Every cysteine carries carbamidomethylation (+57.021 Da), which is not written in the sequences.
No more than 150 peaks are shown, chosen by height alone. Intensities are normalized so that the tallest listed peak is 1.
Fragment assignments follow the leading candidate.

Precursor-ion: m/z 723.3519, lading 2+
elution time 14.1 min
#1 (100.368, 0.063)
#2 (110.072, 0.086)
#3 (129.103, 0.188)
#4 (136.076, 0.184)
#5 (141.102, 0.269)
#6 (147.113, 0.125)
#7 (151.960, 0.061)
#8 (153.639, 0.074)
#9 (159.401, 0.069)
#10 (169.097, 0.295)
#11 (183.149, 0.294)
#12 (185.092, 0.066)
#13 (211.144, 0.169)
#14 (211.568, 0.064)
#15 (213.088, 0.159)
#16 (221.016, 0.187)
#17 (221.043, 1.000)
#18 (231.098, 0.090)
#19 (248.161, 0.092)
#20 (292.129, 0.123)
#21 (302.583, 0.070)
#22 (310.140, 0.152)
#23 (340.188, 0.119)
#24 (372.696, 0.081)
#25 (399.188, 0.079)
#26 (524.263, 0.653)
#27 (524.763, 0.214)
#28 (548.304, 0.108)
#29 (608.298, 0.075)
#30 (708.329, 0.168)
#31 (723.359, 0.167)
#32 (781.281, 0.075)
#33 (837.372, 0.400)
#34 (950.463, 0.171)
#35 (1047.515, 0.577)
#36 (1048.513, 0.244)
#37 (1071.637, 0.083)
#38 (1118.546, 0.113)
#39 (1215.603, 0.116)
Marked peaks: y1-H2O (129.10), int PA-CO (141.10), y1 (147.11), int PA (169.10), int PI-CO (183.15), int PI (211.14), b2-H2O (213.09), b2 (231.10), y2 (248.16), b3-H2O (310.14), int PIE (340.19), b4 (399.19), y10^2 (524.26), y10^2 M+1 (524.76), y6 (548.30), y12^2 (608.30), y7 (708.33), y8 (837.37), y9 (950.46), y10 (1047.52), y10 M+1 (1048.51), y11 (1118.55), y12 (1215.60)
Leading candidate: ETPAPIECTAGATK, very strong
PTMs: only the fixed ones | Elemental formula: C60H100N16O23S | Error: +1.7 ppm | Intensity explained: 67% | Observed mass: 1444.689 Da | Specificity: one end was not made by the enzyme | Stretches of unproven order: E1-T2, T9-A12

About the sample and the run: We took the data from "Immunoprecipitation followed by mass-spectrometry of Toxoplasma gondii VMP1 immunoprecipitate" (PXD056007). Material from Toxoplasma gondii RH was analysed. Recorded for this sample: strain: RH TIR1; material: tachyzoites grown in human foreskin fibroblasts; genotype: VMP1 auxin-inducible degron, HA-tagged; treatment: no auxin (IAA); time: 48 h post-infection; extract: anti-HA immunoprecipitate. Proteolytic enzyme: trypsin. Instrument: Q Exactive HF; fragmentation: HCD.